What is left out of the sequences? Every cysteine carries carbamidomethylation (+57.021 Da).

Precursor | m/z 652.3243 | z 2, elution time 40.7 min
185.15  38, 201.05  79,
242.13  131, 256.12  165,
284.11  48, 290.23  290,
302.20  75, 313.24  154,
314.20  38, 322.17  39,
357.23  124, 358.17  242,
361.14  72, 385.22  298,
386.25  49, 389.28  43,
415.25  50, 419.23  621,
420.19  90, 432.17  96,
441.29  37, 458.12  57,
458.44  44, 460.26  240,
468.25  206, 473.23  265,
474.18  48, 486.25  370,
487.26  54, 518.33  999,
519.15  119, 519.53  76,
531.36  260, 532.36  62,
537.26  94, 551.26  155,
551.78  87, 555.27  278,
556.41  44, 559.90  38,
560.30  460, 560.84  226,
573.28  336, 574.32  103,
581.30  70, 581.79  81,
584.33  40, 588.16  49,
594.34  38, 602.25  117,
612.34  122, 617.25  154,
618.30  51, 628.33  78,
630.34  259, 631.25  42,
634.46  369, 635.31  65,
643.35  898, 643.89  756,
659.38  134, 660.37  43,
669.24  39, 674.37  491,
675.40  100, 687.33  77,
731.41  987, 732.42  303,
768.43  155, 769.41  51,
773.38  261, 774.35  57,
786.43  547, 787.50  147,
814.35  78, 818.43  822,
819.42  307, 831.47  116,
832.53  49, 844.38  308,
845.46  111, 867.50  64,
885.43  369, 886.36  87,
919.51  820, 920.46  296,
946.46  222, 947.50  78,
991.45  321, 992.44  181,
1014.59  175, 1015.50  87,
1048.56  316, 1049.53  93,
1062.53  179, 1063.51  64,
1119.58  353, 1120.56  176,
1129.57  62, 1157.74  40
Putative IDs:
1) ALAETSGGVVEDR (secure, 99%)
Chemical formula: C53H90N16O22
Backbone bonds with an ion: 11 of 12
Source protein: U-box domain-containing protein (AB1Y20_011561, A0AB34IGV7)
Location: 291-303
Residues the ladder does not order: A1-L2
Annotation:
* 290.23 = y2
* 419.23 = y3
* 518.33 = y4
* 674.37 = y6
* 731.41 = y7
* 818.43 = y8
* 919.51 = y9
* 460.26 = y9(2+)
* 1048.56 = y10
* 1119.58 = y11
* 560.30 = y11(2+)
* 185.15 = b2
* 256.12 = b3
* 385.22 = b4
* 486.25 = b5
* 573.28 = b6
* 630.34 = b7
* 687.33 = b8
* 786.43 = b9
* 885.43 = b10
* 1014.59 = b11
* 1129.57 = b12
* 468.25 = b5-H2O
* 555.27 = b6-H2O
* 612.34 = b7-H2O
* 768.43 = b9-H2O
* 867.50 = b10-H2O
* 357.23 = a4
* 458.44 = a5
* 659.38 = a8
* 617.25 = y5 or y12(2+)
* 643.35 = prec-H2O(2+)
* 386.25 = b4+i
* 420.19 = y3+i
* 487.26 = b5+i
* 519.15 = y4+i
* 556.41 = b6-H2O+i
* 574.32 = b6+i
* 631.25 = b7+i
* 675.40 = y6+i
* 732.42 = y7+i
* 769.41 = b9-H2O+i
* 787.50 = b9+i
* 819.42 = y8+i
* 886.36 = b10+i
* 920.46 = y9+i
* 1015.50 = b11+i
* 1049.53 = y10+i
* 1120.56 = y11+i

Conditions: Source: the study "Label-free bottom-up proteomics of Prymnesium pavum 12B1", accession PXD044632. Taxon: Prymnesium parvum. Recorded for this sample: strain: 12B1; material: lyophilized cell pellet; extract: tryptic peptides (urea/SDS lysate). The enzyme used for digestion was trypsin. Setup: Orbitrap Fusion, CID. The fragment scans are low resolution (about ±0.5 m/z).